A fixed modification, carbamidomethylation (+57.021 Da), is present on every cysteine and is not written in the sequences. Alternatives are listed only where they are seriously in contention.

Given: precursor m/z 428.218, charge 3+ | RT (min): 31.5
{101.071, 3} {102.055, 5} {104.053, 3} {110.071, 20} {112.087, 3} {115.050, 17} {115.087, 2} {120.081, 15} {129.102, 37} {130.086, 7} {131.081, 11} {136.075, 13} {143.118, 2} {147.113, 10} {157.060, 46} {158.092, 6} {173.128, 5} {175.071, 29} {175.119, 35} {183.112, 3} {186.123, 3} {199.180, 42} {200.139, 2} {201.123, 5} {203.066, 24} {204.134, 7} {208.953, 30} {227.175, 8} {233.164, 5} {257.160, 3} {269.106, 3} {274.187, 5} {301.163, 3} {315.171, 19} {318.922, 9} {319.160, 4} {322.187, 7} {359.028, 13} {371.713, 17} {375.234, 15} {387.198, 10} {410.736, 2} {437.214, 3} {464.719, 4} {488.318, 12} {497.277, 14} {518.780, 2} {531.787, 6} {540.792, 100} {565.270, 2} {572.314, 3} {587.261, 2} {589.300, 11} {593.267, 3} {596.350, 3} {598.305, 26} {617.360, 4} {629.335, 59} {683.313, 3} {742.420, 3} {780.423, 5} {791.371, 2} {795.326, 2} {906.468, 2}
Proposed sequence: SDSGRYELTVR - 0.99
PTMs: none; Monoisotopic mass: 1281.6313 Da; Intensity explained: 41%; Backbone bonds with an ion: 9 of 10; Measured neutral mass: 1281.632 Da
Annotated peaks:
540.792	y9(2+)
175.119	y1
175.071	a2
598.305	y10(2+)
203.066	b2
375.234	y3
497.277	y8(2+)
136.075	imm Y
488.318	y4
589.300	y10-H2O(2+)
531.787	y9-H2O(2+)
158.092	y1-NH3
780.423	y6
102.055	imm E
274.187	y2
617.360	y5
112.087	imm R-NH3
301.163	int. SGR
257.160	y2-NH3
795.326	b7

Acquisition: The sample was taken from Homo sapiens. Recorded for this sample: method: strong cation exchange fractionation; extract: strong cation exchange peptide fraction; fraction: SCX fraction X. Protease for the digest: trypsin. How were the ions fragmented? By HCD.